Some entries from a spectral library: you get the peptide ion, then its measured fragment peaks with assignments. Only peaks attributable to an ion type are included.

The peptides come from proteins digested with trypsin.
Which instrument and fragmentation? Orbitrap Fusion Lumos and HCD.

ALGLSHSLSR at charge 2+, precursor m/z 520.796
-----
(86.096; 0.692) = imm L/I
(110.071; 0.178) = imm H
(143.118; 0.182) = int LG-CO
(157.133; 1.000) = a2
(171.112; 0.134) = int LG
(175.119; 0.405) = y1
(185.128; 0.394) = b2
(225.098; 0.106) = int SH
(242.149; 0.669) = b3
(300.166; 0.255) = y5^2+
(334.677; 0.123) = y6-H2O^2+
(343.682; 0.416) = y6^2+
(400.224; 0.139) = y7^2+
(419.730; 0.194) = y8-H2O^2+
(428.735; 0.834) = y8^2+
(462.267; 0.486) = y4
(485.277; 0.354) = y9^2+
(599.325; 0.448) = y5
(686.357; 0.977) = y6
(856.461; 0.702) = y8
-----
P(correct): 99%